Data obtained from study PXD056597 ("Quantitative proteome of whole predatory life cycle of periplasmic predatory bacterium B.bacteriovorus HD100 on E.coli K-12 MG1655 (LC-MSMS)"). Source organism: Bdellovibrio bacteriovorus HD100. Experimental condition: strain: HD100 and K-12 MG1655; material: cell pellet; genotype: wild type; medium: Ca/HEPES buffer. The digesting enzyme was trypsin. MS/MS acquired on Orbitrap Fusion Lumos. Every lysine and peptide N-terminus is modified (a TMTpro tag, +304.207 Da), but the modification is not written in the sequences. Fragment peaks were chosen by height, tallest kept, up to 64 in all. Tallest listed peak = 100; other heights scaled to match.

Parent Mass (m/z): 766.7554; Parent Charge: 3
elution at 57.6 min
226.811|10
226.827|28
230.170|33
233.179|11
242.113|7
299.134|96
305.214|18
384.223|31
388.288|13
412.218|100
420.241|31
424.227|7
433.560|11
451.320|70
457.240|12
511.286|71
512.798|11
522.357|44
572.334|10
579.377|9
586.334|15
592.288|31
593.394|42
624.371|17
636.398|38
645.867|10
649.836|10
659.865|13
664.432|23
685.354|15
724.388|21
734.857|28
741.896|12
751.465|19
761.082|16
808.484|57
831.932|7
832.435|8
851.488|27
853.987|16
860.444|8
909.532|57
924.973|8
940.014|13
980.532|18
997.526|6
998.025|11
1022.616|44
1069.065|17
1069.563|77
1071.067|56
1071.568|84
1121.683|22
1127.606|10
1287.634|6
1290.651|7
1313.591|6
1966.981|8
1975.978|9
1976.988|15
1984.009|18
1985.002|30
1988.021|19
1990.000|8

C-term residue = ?
Lysine [K].

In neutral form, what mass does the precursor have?
With 1.00728 as the proton mass, (m/z − 1.00728) × 3 = 2297.244 Da.

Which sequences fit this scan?
DGDKFFESQGQK (almost certain)

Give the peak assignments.
305.214 → tag ion
420.241 → b1
451.320 → y1
512.798 → b4(2+)
579.377 → y2
586.334 → b5(2+)
592.288 → b3
636.398 → y3
659.865 → b6(2+)
724.388 → b7(2+)
761.082 → precursor-NH3(3+)
831.932 → b9(2+)
832.435 → b9(2+) iso1
851.488 → y5
853.987 → y9(2+)
860.444 → b10(2+)
940.014 → y11(2+)
980.532 → y6
1127.606 → y7

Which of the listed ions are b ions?
b1, b3, b4, b5, b6, b7, b9 and b10.

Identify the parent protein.
Scaffold protein for iron-sulfur cluster assembly (sufA, Q6MNP9), residues 80 to 91.